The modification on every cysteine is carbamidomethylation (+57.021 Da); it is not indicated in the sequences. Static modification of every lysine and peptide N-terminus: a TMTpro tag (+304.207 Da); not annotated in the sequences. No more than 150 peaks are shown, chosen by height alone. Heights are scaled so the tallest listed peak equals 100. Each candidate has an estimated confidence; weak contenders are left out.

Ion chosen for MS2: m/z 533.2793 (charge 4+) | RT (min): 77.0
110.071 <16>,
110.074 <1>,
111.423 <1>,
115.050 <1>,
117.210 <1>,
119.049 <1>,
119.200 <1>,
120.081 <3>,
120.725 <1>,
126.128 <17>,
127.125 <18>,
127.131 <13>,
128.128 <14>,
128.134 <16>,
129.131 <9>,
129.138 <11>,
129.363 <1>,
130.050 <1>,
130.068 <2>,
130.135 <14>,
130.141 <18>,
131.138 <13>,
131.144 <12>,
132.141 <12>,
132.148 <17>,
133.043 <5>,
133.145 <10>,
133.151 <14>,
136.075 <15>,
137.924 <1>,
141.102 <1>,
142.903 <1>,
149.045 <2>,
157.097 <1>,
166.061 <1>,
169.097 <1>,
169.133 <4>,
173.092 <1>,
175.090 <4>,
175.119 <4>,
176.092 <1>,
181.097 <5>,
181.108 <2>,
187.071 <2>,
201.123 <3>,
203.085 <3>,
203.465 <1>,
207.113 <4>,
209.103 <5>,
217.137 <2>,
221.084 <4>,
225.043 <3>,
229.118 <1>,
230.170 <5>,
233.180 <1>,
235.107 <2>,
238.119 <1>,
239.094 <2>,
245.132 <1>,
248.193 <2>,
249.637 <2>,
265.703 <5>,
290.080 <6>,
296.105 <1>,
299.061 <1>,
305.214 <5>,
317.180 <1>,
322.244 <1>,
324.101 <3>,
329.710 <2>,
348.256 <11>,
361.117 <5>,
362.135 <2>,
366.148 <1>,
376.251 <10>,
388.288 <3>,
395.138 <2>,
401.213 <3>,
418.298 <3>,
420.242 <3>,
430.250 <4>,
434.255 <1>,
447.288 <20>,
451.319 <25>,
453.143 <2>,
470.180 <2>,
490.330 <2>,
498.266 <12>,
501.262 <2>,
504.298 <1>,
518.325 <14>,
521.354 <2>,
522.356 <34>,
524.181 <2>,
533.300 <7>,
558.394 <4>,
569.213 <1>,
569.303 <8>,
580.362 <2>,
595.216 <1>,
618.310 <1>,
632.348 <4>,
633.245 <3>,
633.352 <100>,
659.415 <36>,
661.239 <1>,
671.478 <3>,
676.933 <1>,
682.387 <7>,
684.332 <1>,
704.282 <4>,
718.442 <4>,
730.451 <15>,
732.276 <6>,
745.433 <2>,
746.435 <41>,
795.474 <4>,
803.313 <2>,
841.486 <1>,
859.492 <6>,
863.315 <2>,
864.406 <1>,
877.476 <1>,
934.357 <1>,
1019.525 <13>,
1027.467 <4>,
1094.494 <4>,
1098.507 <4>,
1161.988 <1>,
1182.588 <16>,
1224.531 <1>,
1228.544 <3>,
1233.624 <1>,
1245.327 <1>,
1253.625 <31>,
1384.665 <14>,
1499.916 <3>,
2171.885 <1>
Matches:
  AAADLMAYCEAHAK | high
Molecular formula: C80[13C]14H150N20[15N]4O27S2
Mass error: -0.6 ppm
Share of listed intensity explained: 79%
Cleavages seen: 13 of 13
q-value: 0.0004
Neutral mass: 2129.088 Da
Order not shown by the fragments: none
Annotated peaks: b(4) = 633.352, b(5) = 746.435, y(3) = 659.415, y(2) = 522.356, y(8) = 1253.625, y(1) = 451.319, b(2) = 447.288, tag reporter = 127.125, tag reporter = 130.141, tag reporter = 126.128, tag reporter = 132.148, y(7) = 1182.588, imm(H) = 110.071, tag reporter = 128.134, y(4) = 730.451, imm(Y) = 136.075, tag reporter = 133.151, tag reporter = 130.135, b(3) = 518.325, y(9) = 1384.665, tag reporter = 128.128, y(6) = 1019.525, tag reporter = 131.138, tag reporter = 127.131, tag reporter = 131.144, tag reporter = 132.141, tag reporter = 129.138, a(1) = 348.256, tag reporter = 133.145, b(1) = 376.251, tag reporter = 129.131, y(5) = 859.492, internal CE = 290.080, internal CEA = 361.117, imm(C(cam)) = 133.043, internal AH = 209.103, cleaved tag = 305.214, internal MA-CO = 175.090, internal AY-CO = 207.113, a(5) = 718.442, y(5)²⁺ = 430.250, internal DL-CO = 201.123, internal MA = 203.085, internal YC = 324.101, internal AD = 187.071, internal AYC = 395.138, a(3) = 490.330, internal AH-CO = 181.108, internal AYCE = 524.181, internal YCE = 453.143, internal AY = 235.107, y(6)-H2O²⁺ = 501.262, internal LM-CO = 217.137, internal MAY = 366.148, b(6) = 877.476, internal LM = 245.132, internal DL = 229.118, internal YC-CO = 296.105, y(5)-H2O = 841.486, y(8)-H2O²⁺ = 618.310, internal MA-CO 13C = 176.092

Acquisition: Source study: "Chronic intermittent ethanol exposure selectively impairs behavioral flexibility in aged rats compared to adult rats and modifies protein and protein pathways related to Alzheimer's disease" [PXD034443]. This one is from Rattus norvegicus. Experimental condition: material: hippocampus; time: aged (70 weeks old at start); extract: phosphopeptide enrichment; tmt mix: ethanol gavage and water gavage rats; fraction: 4. Proteins were subjected to digestion with trypsin. Analysis was carried out on Q Exactive HF.